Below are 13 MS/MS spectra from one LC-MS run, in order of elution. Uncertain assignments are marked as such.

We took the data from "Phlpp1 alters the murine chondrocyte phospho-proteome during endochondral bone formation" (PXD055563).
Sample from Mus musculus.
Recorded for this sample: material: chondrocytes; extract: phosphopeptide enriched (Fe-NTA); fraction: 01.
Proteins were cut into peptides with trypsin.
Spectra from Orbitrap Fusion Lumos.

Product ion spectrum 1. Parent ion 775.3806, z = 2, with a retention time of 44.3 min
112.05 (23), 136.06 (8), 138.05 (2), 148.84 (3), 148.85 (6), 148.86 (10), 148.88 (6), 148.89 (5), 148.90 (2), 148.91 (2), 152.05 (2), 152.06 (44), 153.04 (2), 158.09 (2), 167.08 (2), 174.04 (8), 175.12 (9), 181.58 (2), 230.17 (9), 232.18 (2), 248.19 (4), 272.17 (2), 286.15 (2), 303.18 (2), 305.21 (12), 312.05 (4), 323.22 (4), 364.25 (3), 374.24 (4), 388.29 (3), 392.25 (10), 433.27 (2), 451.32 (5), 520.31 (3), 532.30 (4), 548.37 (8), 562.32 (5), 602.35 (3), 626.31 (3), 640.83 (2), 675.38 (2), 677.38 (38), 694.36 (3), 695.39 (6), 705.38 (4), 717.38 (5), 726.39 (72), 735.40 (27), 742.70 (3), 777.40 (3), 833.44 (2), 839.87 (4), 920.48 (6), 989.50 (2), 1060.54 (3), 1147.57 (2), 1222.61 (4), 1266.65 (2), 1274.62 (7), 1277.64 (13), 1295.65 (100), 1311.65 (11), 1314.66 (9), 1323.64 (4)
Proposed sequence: (tmtpro)-SAS(ph)SSAVSSVGAR, high, 95%
Mods: a TMTpro tag on the N-terminus and phosphorylation on S3
From protein: Polycystin-2 (Pkd2, O35245)
Assigned peaks:
m/z 726.39: parent-H3PO4++
m/z 305.21: tag ion
m/z 392.25: b1
m/z 175.12: y1
m/z 920.48: y10
m/z 532.30: b3-H3PO4
m/z 1060.54: y12-H3PO4
m/z 364.25: a1
m/z 777.40: b6-H3PO4
m/z 303.18: y3
m/z 286.15: y3-NH3
m/z 158.09: y1-NH3
m/z 989.50: y11-H3PO4
m/z 833.44: y9
m/z 675.38: y7

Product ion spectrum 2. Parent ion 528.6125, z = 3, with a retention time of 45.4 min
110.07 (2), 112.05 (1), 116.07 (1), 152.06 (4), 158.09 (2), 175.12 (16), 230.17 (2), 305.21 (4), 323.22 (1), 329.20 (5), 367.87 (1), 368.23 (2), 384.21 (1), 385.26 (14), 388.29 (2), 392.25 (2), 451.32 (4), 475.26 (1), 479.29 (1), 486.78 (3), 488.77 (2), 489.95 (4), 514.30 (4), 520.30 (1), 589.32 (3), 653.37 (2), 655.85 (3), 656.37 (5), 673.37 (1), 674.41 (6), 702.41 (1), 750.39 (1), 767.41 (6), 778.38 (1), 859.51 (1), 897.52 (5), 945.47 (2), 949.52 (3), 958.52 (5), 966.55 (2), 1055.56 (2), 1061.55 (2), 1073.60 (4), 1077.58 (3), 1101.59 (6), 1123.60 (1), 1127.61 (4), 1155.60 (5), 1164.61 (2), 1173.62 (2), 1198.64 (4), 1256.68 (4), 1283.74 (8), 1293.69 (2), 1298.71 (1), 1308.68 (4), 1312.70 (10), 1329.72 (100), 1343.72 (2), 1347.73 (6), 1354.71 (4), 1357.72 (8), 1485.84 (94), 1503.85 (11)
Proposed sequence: (tmtpro)-SQS(ph)LNREPLR, very high, 99%
Mods: a TMTpro tag on the N-terminus and phosphorylation on S3
From protein: Lebercilin (Lca5, Q80ST9)
Assigned peaks:
m/z 175.12: y1
m/z 385.26: y3
m/z 1101.59: b7-H3PO4
m/z 767.41: y6-NH3
m/z 656.37: b9-H3PO4++
m/z 897.52: y7
m/z 1198.64: b8-H3PO4
m/z 514.30: y4
m/z 305.21: tag ion
m/z 486.78: b6-H3PO4++
m/z 589.32: b3-H3PO4
m/z 392.25: b1
m/z 653.37: y5-NH3
m/z 158.09: y1-NH3
m/z 966.55: y8-H3PO4
m/z 368.23: y3-NH3
m/z 520.30: b2
m/z 702.41: b4-H3PO4
m/z 384.21: y6-NH3++

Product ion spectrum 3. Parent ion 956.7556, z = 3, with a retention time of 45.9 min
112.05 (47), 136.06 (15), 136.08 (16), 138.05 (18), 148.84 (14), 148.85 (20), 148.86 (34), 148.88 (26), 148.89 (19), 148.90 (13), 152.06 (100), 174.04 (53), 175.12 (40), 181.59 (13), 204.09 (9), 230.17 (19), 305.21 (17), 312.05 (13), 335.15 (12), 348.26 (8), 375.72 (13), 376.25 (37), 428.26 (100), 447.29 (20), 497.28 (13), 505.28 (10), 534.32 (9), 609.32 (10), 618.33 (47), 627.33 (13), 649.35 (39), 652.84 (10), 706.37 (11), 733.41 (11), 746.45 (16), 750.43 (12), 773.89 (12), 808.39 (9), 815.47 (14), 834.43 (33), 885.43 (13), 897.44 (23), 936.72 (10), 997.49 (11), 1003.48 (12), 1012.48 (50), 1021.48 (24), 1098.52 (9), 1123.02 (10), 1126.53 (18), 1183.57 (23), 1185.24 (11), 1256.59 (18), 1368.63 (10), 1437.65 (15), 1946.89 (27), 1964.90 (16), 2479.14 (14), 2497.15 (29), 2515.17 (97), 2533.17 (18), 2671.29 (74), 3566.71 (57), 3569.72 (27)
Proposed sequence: (tmtpro)-AASDGQYENQS(ph)PEATSPRS(ph)PGVR, very high, 98%
Mods: a TMTpro tag on the N-terminus, phosphorylation on S11 and phosphorylation on S19
From protein: Tensin-1 (Tns1, E9Q0S6)
Assigned peaks:
m/z 428.26: y4
m/z 618.33: y12-H3PO4++
m/z 175.12: y1
m/z 649.35: b4
m/z 376.25: b1
m/z 834.43: b6
m/z 447.29: b2
m/z 1126.53: b8
m/z 305.21: tag ion
m/z 136.08: imm(Y)
m/z 1437.65: b11-H3PO4
m/z 375.72: y7-H3PO4++
m/z 497.28: y5-H3PO4
m/z 750.43: y7-H3PO4
m/z 706.37: b5
m/z 997.49: b7
m/z 505.28: y10-H3PO4++
m/z 1368.63: b10
m/z 534.32: b3
m/z 348.26: a1

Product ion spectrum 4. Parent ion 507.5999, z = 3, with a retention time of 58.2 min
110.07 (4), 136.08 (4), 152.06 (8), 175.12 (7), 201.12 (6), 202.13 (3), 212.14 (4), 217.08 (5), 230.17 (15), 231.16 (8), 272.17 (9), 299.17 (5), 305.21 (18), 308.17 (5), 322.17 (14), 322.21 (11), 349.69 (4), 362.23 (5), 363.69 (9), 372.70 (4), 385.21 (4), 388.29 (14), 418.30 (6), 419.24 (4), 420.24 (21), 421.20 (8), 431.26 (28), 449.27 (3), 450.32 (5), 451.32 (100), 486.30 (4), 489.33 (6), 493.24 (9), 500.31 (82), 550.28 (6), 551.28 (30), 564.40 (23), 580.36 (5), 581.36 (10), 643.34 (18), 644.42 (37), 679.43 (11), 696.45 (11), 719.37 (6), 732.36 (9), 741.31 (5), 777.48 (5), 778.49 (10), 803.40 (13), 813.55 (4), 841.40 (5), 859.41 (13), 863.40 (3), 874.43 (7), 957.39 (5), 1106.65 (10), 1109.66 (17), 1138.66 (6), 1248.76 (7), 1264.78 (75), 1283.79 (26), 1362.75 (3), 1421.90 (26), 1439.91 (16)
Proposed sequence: (tmtpro)-GS(ph)PDTDIK(tmtpro), very high, 99%
Mods: a TMTpro tag on the N-terminus, phosphorylation on S2 and a TMTpro tag on K8
Assigned peaks:
m/z 451.32: y1
m/z 431.26: b2-H3PO4
m/z 564.40: y2
m/z 305.21: tag ion
m/z 643.34: b4-H3PO4
m/z 859.41: b6-H3PO4
m/z 679.43: y3
m/z 362.23: b1
m/z 741.31: b4
m/z 957.39: b6

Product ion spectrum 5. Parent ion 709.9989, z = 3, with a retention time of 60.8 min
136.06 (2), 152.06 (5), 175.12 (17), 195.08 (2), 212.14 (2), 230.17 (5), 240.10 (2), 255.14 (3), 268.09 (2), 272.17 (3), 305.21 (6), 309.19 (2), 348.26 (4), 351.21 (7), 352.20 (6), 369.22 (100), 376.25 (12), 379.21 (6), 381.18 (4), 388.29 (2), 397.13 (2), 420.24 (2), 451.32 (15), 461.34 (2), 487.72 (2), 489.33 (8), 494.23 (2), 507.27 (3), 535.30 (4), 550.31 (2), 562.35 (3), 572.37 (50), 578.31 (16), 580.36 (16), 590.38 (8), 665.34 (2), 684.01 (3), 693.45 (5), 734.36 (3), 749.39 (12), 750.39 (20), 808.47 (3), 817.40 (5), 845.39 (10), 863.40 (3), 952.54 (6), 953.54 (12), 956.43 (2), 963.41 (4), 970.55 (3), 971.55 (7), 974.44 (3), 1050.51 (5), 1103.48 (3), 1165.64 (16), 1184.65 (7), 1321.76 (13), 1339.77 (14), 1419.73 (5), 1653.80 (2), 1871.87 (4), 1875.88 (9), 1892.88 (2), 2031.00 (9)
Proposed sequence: (tmtpro)-DSASS(ph)EEETDLEK(tmtpro), moderate, 65%; or (tmtpro)-DSASSEEET(ph)DLEK(tmtpro), very low, 20%
The doubt is over which residue is modified.
From protein: ESF1 homolog (Esf1, Q3V1V3)
Assigned peaks (first sequence):
m/z 578.31: b3
m/z 580.36: y2
m/z 451.32: y1
m/z 305.21: tag ion
m/z 693.45: y3
m/z 562.35: y2-H2O
m/z 734.36: b5-H3PO4
m/z 863.40: b6-H3PO4
m/z 808.47: y4
m/z 507.27: b2
m/z 550.31: a3
m/z 420.24: b1
m/z 665.34: b4

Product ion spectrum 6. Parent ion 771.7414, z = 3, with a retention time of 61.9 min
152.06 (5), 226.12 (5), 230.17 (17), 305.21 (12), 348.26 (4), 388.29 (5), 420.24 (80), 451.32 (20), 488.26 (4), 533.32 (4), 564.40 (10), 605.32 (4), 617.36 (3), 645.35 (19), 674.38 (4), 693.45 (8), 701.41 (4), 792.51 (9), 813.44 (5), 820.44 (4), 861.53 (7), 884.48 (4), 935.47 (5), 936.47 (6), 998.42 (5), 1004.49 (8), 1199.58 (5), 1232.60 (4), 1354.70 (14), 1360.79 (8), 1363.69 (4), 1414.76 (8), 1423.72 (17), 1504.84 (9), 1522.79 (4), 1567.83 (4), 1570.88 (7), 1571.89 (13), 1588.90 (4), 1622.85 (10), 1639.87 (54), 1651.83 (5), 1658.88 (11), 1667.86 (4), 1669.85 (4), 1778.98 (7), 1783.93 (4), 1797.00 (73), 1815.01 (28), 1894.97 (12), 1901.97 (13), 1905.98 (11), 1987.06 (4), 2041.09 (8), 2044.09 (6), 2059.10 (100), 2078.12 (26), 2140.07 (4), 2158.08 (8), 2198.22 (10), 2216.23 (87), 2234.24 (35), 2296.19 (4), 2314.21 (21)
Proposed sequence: (tmtpro)-DPQPAAQARDS(ph)VELK(tmtpro), very high, 99%
Mods: a TMTpro tag on the N-terminus, phosphorylation on S11 and a TMTpro tag on K15
From protein: Solute carrier family 38 member 10 (Slc38a10, Q5I012)
Assigned peaks:
m/z 420.24: b1
m/z 451.32: y1
m/z 645.35: b3
m/z 1423.72: b11-H3PO4
m/z 1354.70: b10
m/z 1571.89: y12-H3PO4 isotope
m/z 305.21: tag ion
m/z 564.40: y2
m/z 792.51: y4
m/z 693.45: y3
m/z 861.53: y5-H3PO4
m/z 1570.88: y12-H3PO4
m/z 1651.83: b13-H3PO4
m/z 813.44: b5
m/z 884.48: b6
m/z 1522.79: b12-H3PO4
m/z 617.36: a3

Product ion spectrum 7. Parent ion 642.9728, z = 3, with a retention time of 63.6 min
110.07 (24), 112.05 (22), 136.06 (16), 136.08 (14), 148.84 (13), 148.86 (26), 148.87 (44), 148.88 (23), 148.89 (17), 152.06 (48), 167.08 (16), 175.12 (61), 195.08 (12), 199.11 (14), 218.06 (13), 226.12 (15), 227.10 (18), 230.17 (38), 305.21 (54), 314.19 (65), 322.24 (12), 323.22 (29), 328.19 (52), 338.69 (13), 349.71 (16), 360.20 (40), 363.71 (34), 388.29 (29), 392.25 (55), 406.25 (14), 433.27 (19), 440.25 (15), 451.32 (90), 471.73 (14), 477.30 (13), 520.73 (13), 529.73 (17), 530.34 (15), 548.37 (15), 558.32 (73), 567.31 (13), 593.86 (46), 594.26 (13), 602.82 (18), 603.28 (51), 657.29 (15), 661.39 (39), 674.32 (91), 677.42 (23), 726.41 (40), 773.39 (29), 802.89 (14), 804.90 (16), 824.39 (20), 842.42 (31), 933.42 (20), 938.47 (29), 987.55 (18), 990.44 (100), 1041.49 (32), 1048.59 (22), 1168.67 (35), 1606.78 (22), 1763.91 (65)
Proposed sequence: (tmtpro)-SPS(ph)PAIGC(cam)VAGADANR, very high, 99%
Mods: a TMTpro tag on the N-terminus, phosphorylation on S3 and carbamidomethylation on C8
From protein: Hyccin (Hycc1, Q6P9N1)
Assigned peaks:
m/z 990.44: y10
m/z 674.32: y7
m/z 558.32: b3-H3PO4
m/z 175.12: y1
m/z 392.25: b1
m/z 305.21: tag ion
m/z 603.28: y6
m/z 726.41: b5-H3PO4
m/z 360.20: y3
m/z 773.39: y8
m/z 824.39: b5
m/z 933.42: y9
m/z 657.29: y7-NH3

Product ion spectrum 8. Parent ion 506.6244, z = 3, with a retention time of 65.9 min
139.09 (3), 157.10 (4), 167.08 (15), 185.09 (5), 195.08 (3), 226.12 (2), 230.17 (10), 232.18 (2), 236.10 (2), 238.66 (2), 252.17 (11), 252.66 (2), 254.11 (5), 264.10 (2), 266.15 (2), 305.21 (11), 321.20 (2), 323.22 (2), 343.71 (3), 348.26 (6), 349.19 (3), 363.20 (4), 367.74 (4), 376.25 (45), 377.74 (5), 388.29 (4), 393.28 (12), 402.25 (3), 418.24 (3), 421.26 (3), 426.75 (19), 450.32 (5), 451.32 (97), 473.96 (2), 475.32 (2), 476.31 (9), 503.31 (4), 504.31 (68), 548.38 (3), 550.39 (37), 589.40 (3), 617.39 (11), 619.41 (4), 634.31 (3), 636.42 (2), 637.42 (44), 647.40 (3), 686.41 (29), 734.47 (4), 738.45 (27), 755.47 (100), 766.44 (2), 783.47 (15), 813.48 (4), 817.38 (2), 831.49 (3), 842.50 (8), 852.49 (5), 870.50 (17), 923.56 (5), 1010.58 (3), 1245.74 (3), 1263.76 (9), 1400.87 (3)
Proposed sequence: (tmtpro)-AQLS(ph)PSVK(tmtpro), very high, 99%
Mods: a TMTpro tag on the N-terminus, phosphorylation on S4 and a TMTpro tag on K8
From protein: Biorientation of chromosomes in cell division protein 1-like 1 (Bod1l, E9Q6J5)
Assigned peaks:
m/z 451.32: y1
m/z 504.31: b2
m/z 376.25: b1
m/z 637.42: y3
m/z 550.39: y2
m/z 686.41: b4-H3PO4
m/z 870.50: b6-H3PO4
m/z 783.47: b5-H3PO4
m/z 167.08: internal PS-H2O
m/z 305.21: tag ion
m/z 617.39: b3
m/z 476.31: a2
m/z 348.26: a1
m/z 185.09: internal PS
m/z 619.41: y3-H2O
m/z 157.10: internal PS-CO
m/z 734.47: y4
m/z 367.74: y4++
m/z 589.40: a3
m/z 402.25: y5-H3PO4++
m/z 473.96: parent-H3PO4+++

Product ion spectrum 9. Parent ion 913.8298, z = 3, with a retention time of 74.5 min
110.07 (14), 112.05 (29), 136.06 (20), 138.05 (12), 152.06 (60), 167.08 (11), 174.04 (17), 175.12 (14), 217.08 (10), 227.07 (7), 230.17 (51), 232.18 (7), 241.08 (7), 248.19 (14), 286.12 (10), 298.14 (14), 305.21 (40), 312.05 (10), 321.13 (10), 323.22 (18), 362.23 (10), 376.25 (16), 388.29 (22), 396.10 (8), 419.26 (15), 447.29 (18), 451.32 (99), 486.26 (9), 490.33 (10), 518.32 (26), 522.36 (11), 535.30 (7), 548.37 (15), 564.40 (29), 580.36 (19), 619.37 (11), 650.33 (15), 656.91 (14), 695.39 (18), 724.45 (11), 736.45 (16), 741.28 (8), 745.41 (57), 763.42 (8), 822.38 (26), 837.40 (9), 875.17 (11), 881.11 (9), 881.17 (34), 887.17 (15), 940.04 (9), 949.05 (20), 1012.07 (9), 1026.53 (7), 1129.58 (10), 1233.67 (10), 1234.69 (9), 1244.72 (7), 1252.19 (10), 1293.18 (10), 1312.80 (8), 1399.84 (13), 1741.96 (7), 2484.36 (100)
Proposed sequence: (tmtpro)-GGVTGS(ph)PEASISGSK(tmtpro)GDLK(tmtpro), high, 95%
Mods: a TMTpro tag on the N-terminus, phosphorylation on S6, a TMTpro tag on K15 and a TMTpro tag on K19
From protein: AHNAK nucleoprotein (Ahnak, E9Q616)
Assigned peaks:
m/z 451.32: y1
m/z 745.41: b6-H3PO4
m/z 305.21: tag ion
m/z 881.17: parent-H3PO4+++
m/z 564.40: y2
m/z 518.32: b3
m/z 949.05: y13++
m/z 736.45: y4
m/z 419.26: b2
m/z 298.14: internal PEA
m/z 656.91: y7++
m/z 1399.84: y8
m/z 619.37: b4
m/z 1129.58: b10-H3PO4
m/z 362.23: b1
m/z 490.33: a3
m/z 1012.07: y15-H3PO4++
m/z 940.04: y13-H2O++
m/z 1312.80: y7

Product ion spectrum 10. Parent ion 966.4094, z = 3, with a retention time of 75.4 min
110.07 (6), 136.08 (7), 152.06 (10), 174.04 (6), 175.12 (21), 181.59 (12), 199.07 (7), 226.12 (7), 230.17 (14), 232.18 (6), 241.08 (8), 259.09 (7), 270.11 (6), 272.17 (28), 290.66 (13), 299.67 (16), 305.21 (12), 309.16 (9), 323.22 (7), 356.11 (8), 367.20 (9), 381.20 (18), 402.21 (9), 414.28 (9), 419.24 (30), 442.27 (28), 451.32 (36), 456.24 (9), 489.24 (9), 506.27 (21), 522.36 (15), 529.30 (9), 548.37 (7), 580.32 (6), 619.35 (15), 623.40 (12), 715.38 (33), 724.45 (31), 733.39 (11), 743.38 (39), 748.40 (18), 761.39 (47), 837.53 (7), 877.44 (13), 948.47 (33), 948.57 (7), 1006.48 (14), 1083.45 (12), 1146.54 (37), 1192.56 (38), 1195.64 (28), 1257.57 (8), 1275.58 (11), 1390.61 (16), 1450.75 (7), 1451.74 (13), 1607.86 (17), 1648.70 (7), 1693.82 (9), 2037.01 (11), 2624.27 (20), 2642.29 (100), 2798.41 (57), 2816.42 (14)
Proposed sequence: (tmtpro)-HSS(ph)YPAGTEEDEGM(ox)EEELSPFR, high, 95%
Mods: a TMTpro tag on the N-terminus, phosphorylation on S3 and oxidation on M14
From protein: Bcl2-associated agonist of cell death (Bad, Q61337)
Assigned peaks:
m/z 761.39: b4-H3PO4
m/z 1146.54: y10-CH4SO
m/z 419.24: y3
m/z 442.27: b1
m/z 506.27: y4
m/z 175.12: y1
m/z 381.20: b4-H3PO4++
m/z 748.40: y6
m/z 1390.61: y12-CH4SO
m/z 299.67: b3-H3PO4++
m/z 619.35: y5
m/z 1006.48: y8
m/z 877.44: y7
m/z 305.21: tag ion
m/z 1275.58: y11-CH4SO
m/z 414.28: a1
m/z 402.21: y3-NH3
m/z 489.24: y4-NH3
m/z 529.30: b2
m/z 1648.70: y14-CH4SO
m/z 136.08: imm(Y)
m/z 226.12: internal PAG
m/z 110.07: imm(H)

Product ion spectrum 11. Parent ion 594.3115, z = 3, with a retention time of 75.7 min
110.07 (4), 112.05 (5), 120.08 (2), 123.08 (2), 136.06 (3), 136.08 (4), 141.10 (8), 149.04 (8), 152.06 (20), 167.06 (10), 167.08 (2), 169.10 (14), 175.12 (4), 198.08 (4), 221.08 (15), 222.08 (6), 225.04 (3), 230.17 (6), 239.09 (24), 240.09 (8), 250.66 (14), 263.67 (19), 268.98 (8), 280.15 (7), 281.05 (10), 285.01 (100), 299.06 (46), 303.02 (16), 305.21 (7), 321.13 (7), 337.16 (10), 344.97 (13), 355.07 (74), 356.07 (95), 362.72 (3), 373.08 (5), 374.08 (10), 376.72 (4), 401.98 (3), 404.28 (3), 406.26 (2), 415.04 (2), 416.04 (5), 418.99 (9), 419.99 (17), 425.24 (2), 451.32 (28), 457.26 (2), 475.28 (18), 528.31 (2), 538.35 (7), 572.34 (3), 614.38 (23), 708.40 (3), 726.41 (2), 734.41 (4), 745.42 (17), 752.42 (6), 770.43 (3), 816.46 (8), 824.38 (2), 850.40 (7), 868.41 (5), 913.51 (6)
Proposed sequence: (tmtpro)-TS(ph)PPTPAMYK(tmtpro), very high, 98%
Mods: a TMTpro tag on the N-terminus, phosphorylation on S2 and a TMTpro tag on K10
From protein: Palmitoyltransferase ZDHHC8 (Zdhhc8, Q5Y5T5)
Assigned peaks:
m/z 451.32: y1
m/z 614.38: y2
m/z 475.28: b2-H3PO4
m/z 745.42: y3
m/z 816.46: y4
m/z 850.40: b5-H2O
m/z 305.21: tag ion
m/z 913.51: y5
m/z 868.41: b5
m/z 136.08: imm(Y)
m/z 770.43: b5-H3PO4
m/z 572.34: b3-H3PO4
m/z 457.26: y5++
m/z 406.26: b1

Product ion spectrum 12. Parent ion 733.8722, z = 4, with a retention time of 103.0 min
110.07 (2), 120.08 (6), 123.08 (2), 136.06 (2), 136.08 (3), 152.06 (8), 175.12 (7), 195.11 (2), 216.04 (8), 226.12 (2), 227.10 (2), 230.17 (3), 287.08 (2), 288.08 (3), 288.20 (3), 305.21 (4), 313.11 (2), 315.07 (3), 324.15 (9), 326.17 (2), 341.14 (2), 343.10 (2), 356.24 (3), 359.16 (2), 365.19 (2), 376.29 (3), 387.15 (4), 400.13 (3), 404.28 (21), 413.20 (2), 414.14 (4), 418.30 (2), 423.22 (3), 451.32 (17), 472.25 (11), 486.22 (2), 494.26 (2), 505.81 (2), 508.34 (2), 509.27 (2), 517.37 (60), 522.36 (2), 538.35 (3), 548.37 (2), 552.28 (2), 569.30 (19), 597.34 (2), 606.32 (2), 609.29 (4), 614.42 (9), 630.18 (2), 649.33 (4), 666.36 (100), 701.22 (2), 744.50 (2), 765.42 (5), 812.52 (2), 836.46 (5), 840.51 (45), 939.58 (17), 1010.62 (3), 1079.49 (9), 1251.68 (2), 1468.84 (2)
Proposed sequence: (tmtpro)-VLPPEVADGSVVDDGVY(ph)AVPPPAER, high, 95%
Mods: a TMTpro tag on the N-terminus and phosphorylation on Y17
From protein: Breast cancer anti-estrogen resistance protein 1 (Bcar1, Q61140)
Assigned peaks:
m/z 666.36: y6
m/z 517.37: b2
m/z 840.51: b5
m/z 404.28: b1
m/z 569.30: y5
m/z 939.58: b6
m/z 472.25: y4
m/z 324.15: internal PPE
m/z 614.42: b3
m/z 1079.49: y9
m/z 216.04: imm(Y(ph))
m/z 175.12: y1
m/z 836.46: y8
m/z 765.42: y7
m/z 609.29: y11-H2O++
m/z 305.21: tag ion
m/z 649.33: y6-NH3
m/z 414.14: internal VY(ph)A
m/z 387.15: internal VDDG
m/z 400.13: internal GVY(ph)
m/z 136.08: imm(Y)
m/z 376.29: a1
m/z 1010.62: b7
m/z 288.08: internal DDG
m/z 315.07: internal Y(ph)A
m/z 423.22: internal PPEV
m/z 195.11: internal PP
m/z 494.26: internal PPEVA
m/z 227.10: internal PE
m/z 359.16: internal DGSV
m/z 343.10: internal VY(ph)
m/z 1251.68: b10-H2O
m/z 552.28: y5-NH3
m/z 326.17: internal PEV
m/z 812.52: a5
m/z 287.08: internal Y(ph)A-CO

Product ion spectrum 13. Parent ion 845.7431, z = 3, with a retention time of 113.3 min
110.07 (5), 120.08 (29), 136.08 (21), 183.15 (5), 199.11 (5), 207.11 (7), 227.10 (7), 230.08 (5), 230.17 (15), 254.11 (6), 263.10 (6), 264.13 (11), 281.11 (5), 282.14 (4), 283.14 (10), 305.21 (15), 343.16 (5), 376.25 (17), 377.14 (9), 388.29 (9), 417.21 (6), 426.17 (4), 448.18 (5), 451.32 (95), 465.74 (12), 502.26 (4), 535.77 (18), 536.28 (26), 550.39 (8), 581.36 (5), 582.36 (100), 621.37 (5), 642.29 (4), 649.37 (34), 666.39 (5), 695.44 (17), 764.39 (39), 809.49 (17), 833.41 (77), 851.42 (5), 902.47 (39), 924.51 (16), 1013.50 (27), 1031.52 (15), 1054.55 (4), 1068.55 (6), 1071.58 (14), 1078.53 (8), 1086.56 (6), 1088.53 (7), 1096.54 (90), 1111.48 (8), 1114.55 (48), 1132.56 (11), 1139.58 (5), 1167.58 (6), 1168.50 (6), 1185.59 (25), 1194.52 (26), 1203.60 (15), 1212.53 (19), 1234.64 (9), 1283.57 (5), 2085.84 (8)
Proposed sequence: (tmtpro)-AC(cam)LDS(ph)PTTAYFDNLMK(tmtpro), very high, 99%
Mods: a TMTpro tag on the N-terminus, carbamidomethylation on C2, phosphorylation on S5 and a TMTpro tag on K16
From protein: Beta-gamma crystallin domain containing 3 (Crybg3, A0A338P6N4)
Assigned peaks:
m/z 582.36: y2
m/z 451.32: y1
m/z 833.41: b5-H3PO4
m/z 764.39: b4
m/z 649.37: b3
m/z 120.08: imm(F)
m/z 536.28: b2
m/z 136.08: imm(Y)
m/z 1212.53: b8-H2O
m/z 376.25: b1
m/z 809.49: y4
m/z 695.44: y3
m/z 924.51: y5
m/z 305.21: tag ion
m/z 1203.60: b9-H3PO4
m/z 1031.52: b7-H3PO4
m/z 1071.58: y6
m/z 1132.56: b8-H3PO4
m/z 1234.64: y7
m/z 377.14: internal FDN
m/z 1111.48: b7-H2O
m/z 263.10: internal FD
m/z 1283.57: b9-H2O
m/z 230.08: internal DN
m/z 343.16: internal DNL
m/z 199.11: internal PT
m/z 621.37: a3
m/z 426.17: internal YFD
m/z 1054.55: y6-NH3